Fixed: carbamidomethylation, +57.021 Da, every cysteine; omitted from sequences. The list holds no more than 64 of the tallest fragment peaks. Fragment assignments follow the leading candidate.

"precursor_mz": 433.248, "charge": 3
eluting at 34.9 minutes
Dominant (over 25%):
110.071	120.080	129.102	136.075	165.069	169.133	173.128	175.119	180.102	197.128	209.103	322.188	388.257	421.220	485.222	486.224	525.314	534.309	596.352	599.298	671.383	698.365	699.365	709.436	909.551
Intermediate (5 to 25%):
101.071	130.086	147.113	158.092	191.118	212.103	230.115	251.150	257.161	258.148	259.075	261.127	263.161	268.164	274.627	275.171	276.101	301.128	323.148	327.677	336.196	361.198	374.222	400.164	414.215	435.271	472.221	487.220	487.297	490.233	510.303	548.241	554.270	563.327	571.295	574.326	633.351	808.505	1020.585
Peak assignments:
110.07,Imm-H
709.44,y(6)
596.35,y(5)
197.13,b(2)-CH4SO
525.31,y(4)
909.55,y(8)
322.19,internal LAH
388.26,y(3)
129.10,y(1)-H2O
258.15,y(2)-NH3
808.51,y(7)
130.09,y(1)-NH3
147.11,y(1)
261.13,b(2)
435.27,internal LAHL
275.17,y(2)
490.23,b(4)
263.16,y(4) 2+
101.07,Imm-Q
510.30,y(9)-H2O 2+
571.30,b(5)-H2O
1020.59,y(9)-NH3
472.22,b(4)-H2O
257.16,y(2)-H2O
Interpretation: IM(+15.99)QTVLAHLQK
Chance of being right: 0.99
Cleavages seen: 9 of 10
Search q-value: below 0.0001
Protein: Uncharacterized protein (TGME49_309600, A0A125YR84)
Position in protein: 603-613
Organism: Toxoplasma gondii
Neutral mass: 1296.722 Da
Order taken from the database: I1-M2
Further peaks fit a co-eluting peptide: LYHANVLYM(+15.99)R/3 at m/z 432.56, with y(1) 175.12, b(3) 414.22, y(3) 485.22, b(5) 599.30, b(6) 698.37

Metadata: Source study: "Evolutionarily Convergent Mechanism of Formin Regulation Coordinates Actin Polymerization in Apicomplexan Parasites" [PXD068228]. Taxon: Toxoplasma gondii ME49. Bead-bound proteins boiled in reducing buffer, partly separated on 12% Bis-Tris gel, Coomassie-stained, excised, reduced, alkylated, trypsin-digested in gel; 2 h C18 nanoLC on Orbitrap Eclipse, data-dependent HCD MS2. Experimental condition: strain: ME49; extract: in-gel tryptic digest. Proteins were digested with trypsin. Instrument for these spectra: Orbitrap Eclipse.